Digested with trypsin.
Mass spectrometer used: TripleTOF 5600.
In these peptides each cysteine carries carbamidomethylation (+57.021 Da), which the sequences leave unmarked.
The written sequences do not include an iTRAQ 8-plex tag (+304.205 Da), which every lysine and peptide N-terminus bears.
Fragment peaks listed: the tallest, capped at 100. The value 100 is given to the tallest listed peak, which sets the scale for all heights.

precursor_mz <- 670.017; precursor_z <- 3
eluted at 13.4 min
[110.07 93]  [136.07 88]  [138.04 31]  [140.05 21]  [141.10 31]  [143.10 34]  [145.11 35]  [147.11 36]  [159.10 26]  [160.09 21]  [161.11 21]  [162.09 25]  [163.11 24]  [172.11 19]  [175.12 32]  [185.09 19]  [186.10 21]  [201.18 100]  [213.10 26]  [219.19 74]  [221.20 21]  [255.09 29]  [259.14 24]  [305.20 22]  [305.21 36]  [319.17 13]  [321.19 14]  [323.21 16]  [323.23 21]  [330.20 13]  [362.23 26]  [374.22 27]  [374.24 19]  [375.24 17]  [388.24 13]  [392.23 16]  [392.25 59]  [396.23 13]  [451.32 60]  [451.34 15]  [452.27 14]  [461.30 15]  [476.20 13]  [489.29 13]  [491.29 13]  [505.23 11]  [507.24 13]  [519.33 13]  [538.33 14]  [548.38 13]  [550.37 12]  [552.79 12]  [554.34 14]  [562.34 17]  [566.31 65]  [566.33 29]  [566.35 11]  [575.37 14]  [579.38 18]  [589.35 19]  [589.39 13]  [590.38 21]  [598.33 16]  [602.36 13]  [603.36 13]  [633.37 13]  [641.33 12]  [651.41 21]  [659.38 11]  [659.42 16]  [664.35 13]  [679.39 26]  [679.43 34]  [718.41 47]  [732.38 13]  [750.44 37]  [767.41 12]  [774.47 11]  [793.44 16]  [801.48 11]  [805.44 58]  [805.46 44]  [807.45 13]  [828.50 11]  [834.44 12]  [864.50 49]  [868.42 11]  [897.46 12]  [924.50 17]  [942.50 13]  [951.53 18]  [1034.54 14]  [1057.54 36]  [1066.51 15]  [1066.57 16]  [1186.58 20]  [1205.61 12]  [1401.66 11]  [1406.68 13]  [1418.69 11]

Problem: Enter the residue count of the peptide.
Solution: 15 amino acid residues.

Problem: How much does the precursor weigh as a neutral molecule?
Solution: 2007.029 Da, obtained as 3 × (m/z − 1.00728).

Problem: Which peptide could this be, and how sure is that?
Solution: SPLGYEDHSEITVTR [high, 99%]

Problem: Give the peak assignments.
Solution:
H immonium	110.07
Y immonium	136.07
y1	175.12
y2-NH3	259.14
intact tag	305.21
y3	375.24
b1	392.25
a2	461.30
b2	489.29
y6	718.41
y7	805.44
y8-H2O	924.50
y8	942.50
b6	951.53
y9	1057.54
y10	1186.58
b10-H2O	1401.66
y12	1406.68